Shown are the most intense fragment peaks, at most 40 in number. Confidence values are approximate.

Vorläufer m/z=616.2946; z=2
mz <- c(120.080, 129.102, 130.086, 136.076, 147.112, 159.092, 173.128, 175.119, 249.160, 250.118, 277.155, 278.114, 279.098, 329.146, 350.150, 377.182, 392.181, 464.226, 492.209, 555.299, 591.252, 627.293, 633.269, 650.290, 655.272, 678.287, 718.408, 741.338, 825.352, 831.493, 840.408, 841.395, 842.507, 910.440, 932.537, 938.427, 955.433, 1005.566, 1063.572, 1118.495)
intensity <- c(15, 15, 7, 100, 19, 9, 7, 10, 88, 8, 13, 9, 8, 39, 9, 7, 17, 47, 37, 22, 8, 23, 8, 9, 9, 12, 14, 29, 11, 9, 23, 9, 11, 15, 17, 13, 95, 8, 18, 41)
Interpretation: LYDVNYWMK [firm, 99%]
Modifications: none
Calculated monoisotopic mass: 1230.5743 Da
Share of listed intensity explained: 69%
Bonds covered: 6 of 8
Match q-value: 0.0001
Residues whose order the peaks leave open: Y6-M8
Fragment assignments: 147.11 y1; 627.29 y4; 741.34 y5; 840.41 y6; 955.43 y7; 1118.50 y8; 277.16 b2; 392.18 b3; 129.10 y1-18; 130.09 y1-17; 249.16 a2; 250.12 int NY-28; 278.11 int NY; 279.10 int YD; 329.15 int DVN; 350.15 int YW; 377.18 int VNY; 492.21 int YDVN; 136.08 imm(Y); 159.09 imm(W)

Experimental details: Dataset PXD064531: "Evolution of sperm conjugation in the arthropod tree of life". Experimental condition: organism: Cuerna striata; material: spermatostyles (pooled from several males); extract: SDS-PAGE gel slice, in-gel tryptic digest; fraction: gel slice 2. Proteins were subjected to digestion with trypsin. Instrument for these spectra: Orbitrap Fusion Lumos.